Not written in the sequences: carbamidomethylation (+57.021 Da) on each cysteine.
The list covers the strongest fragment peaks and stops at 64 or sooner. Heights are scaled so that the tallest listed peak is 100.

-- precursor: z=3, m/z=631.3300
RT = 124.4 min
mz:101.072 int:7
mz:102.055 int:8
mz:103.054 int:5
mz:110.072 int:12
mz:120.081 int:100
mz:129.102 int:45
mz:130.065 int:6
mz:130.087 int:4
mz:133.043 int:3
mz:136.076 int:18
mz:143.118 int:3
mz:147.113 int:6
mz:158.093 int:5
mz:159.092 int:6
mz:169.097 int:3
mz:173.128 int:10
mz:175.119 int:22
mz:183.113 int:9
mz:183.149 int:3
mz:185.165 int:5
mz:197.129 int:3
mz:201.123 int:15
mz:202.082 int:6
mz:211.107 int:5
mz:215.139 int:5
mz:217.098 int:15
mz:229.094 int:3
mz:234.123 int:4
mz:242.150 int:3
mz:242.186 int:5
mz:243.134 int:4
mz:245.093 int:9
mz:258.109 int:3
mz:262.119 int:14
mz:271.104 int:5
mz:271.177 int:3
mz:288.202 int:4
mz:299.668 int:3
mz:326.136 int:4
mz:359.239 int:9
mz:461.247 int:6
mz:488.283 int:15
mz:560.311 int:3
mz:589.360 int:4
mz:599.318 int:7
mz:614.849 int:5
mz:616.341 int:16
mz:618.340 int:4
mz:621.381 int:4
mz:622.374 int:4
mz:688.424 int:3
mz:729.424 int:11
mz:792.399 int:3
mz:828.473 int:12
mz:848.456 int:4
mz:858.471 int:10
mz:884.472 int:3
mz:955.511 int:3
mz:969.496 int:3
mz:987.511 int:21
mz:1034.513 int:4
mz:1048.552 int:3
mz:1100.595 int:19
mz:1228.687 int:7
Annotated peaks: {"175.119": "y1", "288.202": "y2", "359.239": "y3", "488.283": "y4", "616.341": "y5", "729.424": "y6", "858.471": "y7", "987.511": "y8", "1100.595": "y9", "1228.687": "y10", "614.849": "y10++", "262.119": "b2", "1034.513": "b9", "158.093": "y1-NH3", "271.177": "y2-NH3", "599.318": "y5-NH3", "299.668": "y5-H2O++", "969.496": "y8-H2O", "245.093": "b2-NH3", "234.123": "a2", "173.128": "internal SL-CO", "183.113": "internal SL-H2O", "201.123": "internal SL", "215.139": "internal IE-CO", "242.150": "internal LQ", "242.186": "internal LK", "243.134": "internal IE", "258.109": "internal QE", "101.072": "imm. Q", "102.055": "imm. E", "120.081": "imm. F"}
Rank 1: FNN[+0.9840]SSLKIEELQEALR
Est. probability: 98%
Modified residues: deamidation on N3; Molecular formula: C82H134N22O29; Source protein: Protein Hook homolog 3 (HOOK3, Q86VS8); Protein's organism: Homo sapiens; Order taken from the database: F1-N2, N3-L6

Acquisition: The origin of the sample is Homo sapiens. Experimental condition: strain: ZR-75-1; material: cultured breast cancer cells; health: breast carcinoma cell line; method: label-free LC-MS/MS, Q Exactive. The proteins had been digested by trypsin. The technique used to fragment the peptides was HCD.